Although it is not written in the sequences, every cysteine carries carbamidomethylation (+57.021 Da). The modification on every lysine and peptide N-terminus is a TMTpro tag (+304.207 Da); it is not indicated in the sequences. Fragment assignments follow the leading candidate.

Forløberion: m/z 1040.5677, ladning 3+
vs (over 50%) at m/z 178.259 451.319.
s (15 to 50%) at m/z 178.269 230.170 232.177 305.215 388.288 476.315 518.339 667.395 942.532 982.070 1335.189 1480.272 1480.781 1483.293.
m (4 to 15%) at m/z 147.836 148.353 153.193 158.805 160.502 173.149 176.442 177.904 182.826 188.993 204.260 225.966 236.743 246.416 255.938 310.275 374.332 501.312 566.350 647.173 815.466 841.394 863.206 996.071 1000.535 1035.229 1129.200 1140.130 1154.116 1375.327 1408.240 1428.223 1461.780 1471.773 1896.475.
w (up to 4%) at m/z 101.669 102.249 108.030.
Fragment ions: y1 451.319 | y2 566.350 | y3 667.395 | y6 1000.535 | y14++ 1154.116 | b2 518.339 | b6 942.532 | b12++ 996.071 | b18++ 1335.189 | b2-NH3 501.312 | intact tag 305.215
Best match: GRPTPEITWSKEEGEFTDK
Confidence in the match: probable, 90%
Modifications: only the fixed ones; Elemental formula: C121[13C]21H222N28[15N]6O43; Theoretical neutral mass: 3118.6757 Da; Precursor error: +1.8 ppm; Cleavages seen: 8 of 18; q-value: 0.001; Source protein: Titin (Ttn, A2ASS6); Precursor neutral mass: 3118.681 Da

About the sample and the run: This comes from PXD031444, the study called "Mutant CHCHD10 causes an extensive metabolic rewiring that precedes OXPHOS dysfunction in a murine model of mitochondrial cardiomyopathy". The sample comes from Mus musculus. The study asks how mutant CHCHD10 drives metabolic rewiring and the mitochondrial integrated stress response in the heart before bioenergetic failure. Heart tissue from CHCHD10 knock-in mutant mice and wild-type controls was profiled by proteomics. Experimental condition: material: heart. enzyme=trypsin. The instrument in this experiment was Orbitrap Fusion Lumos; ions were fragmented by HCD.